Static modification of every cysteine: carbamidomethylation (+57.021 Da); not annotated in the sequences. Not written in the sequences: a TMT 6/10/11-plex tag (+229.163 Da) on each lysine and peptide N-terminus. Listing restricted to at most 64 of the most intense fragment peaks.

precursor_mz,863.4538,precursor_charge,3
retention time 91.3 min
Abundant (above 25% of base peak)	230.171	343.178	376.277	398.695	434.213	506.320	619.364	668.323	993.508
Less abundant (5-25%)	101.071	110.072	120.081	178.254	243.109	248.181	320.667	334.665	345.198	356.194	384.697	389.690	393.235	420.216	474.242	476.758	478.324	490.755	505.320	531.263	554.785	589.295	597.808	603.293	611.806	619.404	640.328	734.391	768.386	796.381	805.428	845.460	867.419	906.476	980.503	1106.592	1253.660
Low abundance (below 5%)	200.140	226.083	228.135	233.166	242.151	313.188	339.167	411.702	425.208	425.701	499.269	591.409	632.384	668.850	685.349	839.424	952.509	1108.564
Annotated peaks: 434.213 b_6++; 398.695 b_5++; 668.323 b_4; 230.171 whole tag; 376.277 y_1; 993.508 y_7; 619.364 y_3; 345.198 b_1; 611.806 b_9++; 867.419 b_6; 554.785 b_8++; 796.381 b_5; 490.755 b_7++; 334.665 b_4++; 531.263 b_3; 640.328 a_4; 980.503 b_7; 734.391 y_4; 805.428 y_5; 906.476 y_6; 1253.660 y_9; 1106.592 y_8; 243.109 int(QN); 356.194 int(IQN); 110.072 imm. H; 101.071 imm. Q; 474.242 b_2; 505.320 y_2; 389.690 b_5-H2O++; 120.081 imm. F; 603.293 b_9-NH3++; 768.386 a_5; 200.140 int(NI-CO); 313.188 int(QAI); 1108.564 b_8; 242.151 int(IQ); 952.509 y_15-NH3++; 839.424 a_6; 425.208 b_6-H2O++; 425.701 b_6-NH3++; 228.135 int(NI)
Likeliest peptide: N[+0.9840]EGHQAIQNIFISTADNEK (prob. 0.99)
PTMs: deamidation on N1 | Formula: C106[13C]8H180N28[15N]2O38 | Calculated monoisotopic mass: 2587.3284 Da | Precursor error: +4.3 ppm | Intensity explained: 76% | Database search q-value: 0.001 | Protein match: Rubrerythrin (Dhaf_0382, B8G1S6) | Residues: 35-53 | Neutral mass: 2587.340 Da | Order taken from the database: none

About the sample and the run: Material from Desulfitobacterium hafniense DCB-2 was analysed. Recorded for this sample: strain: DCB-2; material: cells; extract: OFF-Gel peptide fraction; fraction: 01. Enzymatic digestion was performed using trypsin. The instrument was Orbitrap Fusion Lumos, and the fragmentation method was HCD.